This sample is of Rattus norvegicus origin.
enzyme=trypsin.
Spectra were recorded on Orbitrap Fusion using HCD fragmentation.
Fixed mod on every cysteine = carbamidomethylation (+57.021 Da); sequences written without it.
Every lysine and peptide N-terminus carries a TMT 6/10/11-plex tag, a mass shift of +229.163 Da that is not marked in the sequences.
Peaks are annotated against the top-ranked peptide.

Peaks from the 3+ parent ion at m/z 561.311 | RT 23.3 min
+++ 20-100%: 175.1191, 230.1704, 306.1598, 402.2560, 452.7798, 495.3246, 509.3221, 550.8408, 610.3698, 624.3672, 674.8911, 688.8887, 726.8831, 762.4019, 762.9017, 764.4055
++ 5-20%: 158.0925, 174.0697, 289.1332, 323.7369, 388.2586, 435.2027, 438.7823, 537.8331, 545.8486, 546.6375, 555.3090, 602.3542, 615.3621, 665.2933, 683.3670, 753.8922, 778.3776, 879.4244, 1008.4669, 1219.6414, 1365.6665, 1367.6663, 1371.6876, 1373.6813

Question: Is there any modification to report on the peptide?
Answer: Modifications to report: none.

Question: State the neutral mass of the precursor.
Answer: By the relation M = (m/z − 1.00728) × 3, M is 1680.911 Da.

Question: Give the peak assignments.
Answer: 306.1598 y2, 624.3672 b7²⁺, 688.8887 b8²⁺, 175.1191 y1, 452.7798 b4²⁺, 230.1704 cleaved tag, 509.3221 b5²⁺, 402.2560 b3²⁺, 550.8408 b6-H2O²⁺, 435.2027 y3, 158.0925 y1-NH3, 879.4244 y7, 289.1332 y2-NH3, 665.2933 y5, 615.3621 b7-H2O²⁺, 555.3090 prec-H2O³⁺, 778.3776 y6, 1008.4669 y8, 683.3670 y9²⁺

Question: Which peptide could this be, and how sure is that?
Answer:
1. SKETLTEEMR (confidence 99%)

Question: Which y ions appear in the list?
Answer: y1, y2, y3, y5, y6, y7, y8 and y9.